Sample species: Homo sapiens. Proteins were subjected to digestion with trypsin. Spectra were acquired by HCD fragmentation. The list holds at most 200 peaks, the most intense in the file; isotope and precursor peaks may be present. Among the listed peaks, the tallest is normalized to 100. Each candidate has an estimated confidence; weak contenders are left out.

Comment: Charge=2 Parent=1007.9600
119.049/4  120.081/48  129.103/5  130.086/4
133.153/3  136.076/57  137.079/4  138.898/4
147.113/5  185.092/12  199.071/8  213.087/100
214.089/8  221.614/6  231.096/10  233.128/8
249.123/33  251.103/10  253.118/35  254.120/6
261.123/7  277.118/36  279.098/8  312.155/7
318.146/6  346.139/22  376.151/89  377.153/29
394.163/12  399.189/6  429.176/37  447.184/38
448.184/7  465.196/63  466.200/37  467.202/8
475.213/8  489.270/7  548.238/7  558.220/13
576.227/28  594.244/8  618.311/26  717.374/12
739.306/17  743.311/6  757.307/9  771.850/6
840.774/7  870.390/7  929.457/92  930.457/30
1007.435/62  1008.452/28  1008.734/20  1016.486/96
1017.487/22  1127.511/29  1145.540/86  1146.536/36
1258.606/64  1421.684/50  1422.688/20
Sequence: [Acetyl]-SSFTEYIESPDVENEVK
Assignment confidence: 99%
Lower-ranked matches: none close
Molecular formula: C88H131N19O35 | Calculated monoisotopic mass: 2013.9055 Da | Precursor mass error: -0.0 ppm | Intensity explained: 79% | Backbone bonds with an ion: 10 of 16 | Species: Homo sapiens | Neutral mass: 2013.905 Da | Residues the ladder does not order: S1-T4, P10-D11, N14-V16
Fragment ions: 120.081 -> F immonium, 129.103 -> y1-H2O, 130.086 -> y1-NH3, 136.076 -> Y immonium, 137.079 -> Y immonium iso1, 147.113 -> y1, 185.092 -> internal SP, 199.071 -> b2-H2O, 213.087 -> internal PD, 214.089 -> internal PD iso1, 231.096 -> internal TE, 249.123 -> internal FT, 312.155 -> internal PDV, 346.139 -> b3-H2O, 376.151 -> internal TEY-H2O, 377.153 -> internal TEY-H2O iso1, 394.163 -> internal TEY, 399.189 -> internal SPDV, 447.184 -> b4-H2O, 448.184 -> b4-H2O iso1, 465.196 -> b4, 466.200 -> b4 iso1, 467.202 -> b4 iso2, 489.270 -> y4, 576.227 -> b5-H2O, 594.244 -> b5, 618.311 -> y5, 717.374 -> y6, 739.306 -> b6-H2O, 757.307 -> b6, 870.390 -> b7, 929.457 -> y8, 930.457 -> y8 iso1, 1016.486 -> y9, 1017.487 -> y9 iso1, 1127.511 -> y10-H2O, 1145.540 -> y10, 1146.536 -> y10 iso1, 1258.606 -> y11, 1421.684 -> y12, 1422.688 -> y12 iso1